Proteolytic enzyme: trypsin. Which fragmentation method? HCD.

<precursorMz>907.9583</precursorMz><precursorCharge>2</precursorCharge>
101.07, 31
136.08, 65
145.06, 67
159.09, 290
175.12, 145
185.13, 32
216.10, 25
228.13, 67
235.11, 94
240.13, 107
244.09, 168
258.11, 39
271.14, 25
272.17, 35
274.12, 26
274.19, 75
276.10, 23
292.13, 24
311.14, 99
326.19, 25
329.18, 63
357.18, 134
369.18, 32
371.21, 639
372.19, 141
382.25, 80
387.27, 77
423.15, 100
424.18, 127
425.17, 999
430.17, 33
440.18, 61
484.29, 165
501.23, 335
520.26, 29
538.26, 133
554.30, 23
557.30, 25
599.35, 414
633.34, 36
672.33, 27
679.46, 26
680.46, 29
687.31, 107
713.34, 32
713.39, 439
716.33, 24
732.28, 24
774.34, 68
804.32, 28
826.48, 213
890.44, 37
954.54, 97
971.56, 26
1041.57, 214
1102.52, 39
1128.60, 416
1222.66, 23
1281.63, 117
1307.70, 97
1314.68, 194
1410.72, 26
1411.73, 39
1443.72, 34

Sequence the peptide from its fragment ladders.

Neutral mass 1813.902 Da (precursor m/z 907.9583, 2+).

The y ions, taken from the C-terminus, build up from water plus a proton (19.018):
y1 175.12: +156.10 = R
y2 274.19: +99.07 = V
y3 387.27: +113.08 = L/I
y5 599.35: +212.08 = possibly D + P
y6 713.39: +114.04 = N
y7 826.48: +113.09 = L/I
y8 954.54: +128.06 = Q
y9 1041.57: +87.03 = S
y10 1128.60: +87.03 = S
y11 1314.68: +186.08 = W
y12 1443.72: +129.04 = E
Delta (MH+ - last y): 371.19 = a gap, not read here

b ladder as read from the N-terminus, with a proton (1.007) as the base:
b? 145.06: +144.05 = possibly G + S
b? 372.19: +227.13 = possibly A + R, or L/I + N, or Q + V
b? 501.23: +129.04 = E
b? 687.31: +186.08 = W
b? 774.34: +87.03 = S
b? 1102.52: +328.18 = a gap, not read here

The steps fix <gap 144.05><gap 227.13>EWSSQLN<gap 212.08>LVR, where a mass stands for residues that they leave open. L = Leu or Ile.

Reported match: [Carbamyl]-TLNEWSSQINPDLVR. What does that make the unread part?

144.05 Da is [Carbamyl]-T, whose residues add up to 144.053.
227.13 Da is LN, whose residues add up to 227.127.
212.08 Da is PD, whose residues add up to 212.080.
Whole peptide: calculated 1813.896 Da, measured 1813.902.

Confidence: 99%
What each peak is:
m/z 713.39: y6
m/z 1128.60: y10
m/z 599.35: y5
m/z 501.23: b4
m/z 159.09: immonium W
m/z 1041.57: y9
m/z 826.48: y7
m/z 1314.68: y11
m/z 244.09: int NE
m/z 484.29: y4-H2O
m/z 175.12: y1
m/z 372.19: b3
m/z 357.18: int LNE
m/z 687.31: b5
m/z 240.13: b2-H2O
m/z 954.54: y8
m/z 387.27: y3
m/z 274.19: y2
m/z 774.34: b6
m/z 145.06: b1
m/z 228.13: int LN
m/z 329.18: int SQI
m/z 1102.52: b9
m/z 1443.72: y12
m/z 430.17: int NEW
m/z 101.07: immonium Q
m/z 274.12: int WS
m/z 216.10: int SQ